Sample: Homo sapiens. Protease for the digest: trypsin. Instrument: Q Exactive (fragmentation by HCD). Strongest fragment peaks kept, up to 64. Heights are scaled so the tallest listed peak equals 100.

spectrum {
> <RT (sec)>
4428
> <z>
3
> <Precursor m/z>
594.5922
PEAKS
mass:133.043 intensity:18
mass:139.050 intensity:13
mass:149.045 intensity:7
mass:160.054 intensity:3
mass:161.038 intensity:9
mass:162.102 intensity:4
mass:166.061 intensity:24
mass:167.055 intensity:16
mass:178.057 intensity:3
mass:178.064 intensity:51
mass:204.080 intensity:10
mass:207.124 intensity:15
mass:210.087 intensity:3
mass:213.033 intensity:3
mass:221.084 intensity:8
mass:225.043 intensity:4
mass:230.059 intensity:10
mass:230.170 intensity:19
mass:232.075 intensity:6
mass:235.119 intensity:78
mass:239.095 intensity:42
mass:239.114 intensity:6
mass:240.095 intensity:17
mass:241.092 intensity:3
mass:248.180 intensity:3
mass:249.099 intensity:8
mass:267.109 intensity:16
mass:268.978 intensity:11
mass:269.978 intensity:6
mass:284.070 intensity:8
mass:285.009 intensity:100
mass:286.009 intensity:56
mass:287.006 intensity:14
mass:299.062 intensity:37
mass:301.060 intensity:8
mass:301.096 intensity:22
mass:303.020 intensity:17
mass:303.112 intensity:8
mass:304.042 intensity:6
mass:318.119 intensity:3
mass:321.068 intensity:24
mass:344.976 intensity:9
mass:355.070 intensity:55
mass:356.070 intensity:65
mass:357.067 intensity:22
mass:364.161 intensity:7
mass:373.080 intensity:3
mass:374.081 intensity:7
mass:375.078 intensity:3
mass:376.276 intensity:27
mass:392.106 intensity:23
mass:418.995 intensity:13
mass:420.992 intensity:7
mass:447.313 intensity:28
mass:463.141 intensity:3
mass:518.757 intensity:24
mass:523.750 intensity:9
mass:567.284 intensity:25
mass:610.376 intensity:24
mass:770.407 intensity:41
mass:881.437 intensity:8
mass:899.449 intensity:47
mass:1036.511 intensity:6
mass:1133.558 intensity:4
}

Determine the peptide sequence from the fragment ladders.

Neutral mass 1780.755 Da (precursor m/z 594.5922, 3+).

y fragments, read from the C-terminus, starting with one water and one proton (19.018):
y1 376.276: +357.258 = K(+229.16)
y2 447.313: +71.037 = A
y3 610.376: +163.063 = Y
y4 770.407: +160.031 = C(+57.02)
y5 899.449: +129.042 = E
y6 1036.511: +137.062 = H
y7 1133.558: +97.047 = P
Difference between MH+ and the last y ion: 648.20 = an unresolved gap

The b series goes from the N-terminus, and its starting value is a proton (1.007):
b2 321.068: +320.061 = maybe C(+57.02) + C(+57.02)
b3 392.106: +71.038 = A
b4 463.141: +71.035 = A

From b 463.141, y 1133.558 and the neutral mass: 186.07 = a gap consistent with W, or A + D, or E + G

Partial sequence: [gap 320.061]AA[gap 186.07]PHEC[Carbamidomethyl]YAK[TMT6plex].

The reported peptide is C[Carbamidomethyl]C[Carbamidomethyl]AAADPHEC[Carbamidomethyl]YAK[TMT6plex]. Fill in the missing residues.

C[Carbamidomethyl]C[Carbamidomethyl] accounts for the 320.061 gap (calc. 320.061).
AD accounts for the 186.07 gap (calc. 186.064).
The peptide's calculated mass is 1780.753 Da.

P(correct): 0.99
Peaks accounted for:
133.04 a1
230.17 whole tag
303.11 internal C[Carbamidomethyl]AA
321.07 b2
364.16 internal PHE
376.28 y1
392.11 b3
447.31 y2
463.14 b4
518.76 y6(2+)
567.28 y7(2+)
610.38 y3
770.41 y4
881.44 y5-18
899.45 y5
1036.51 y6
1133.56 y7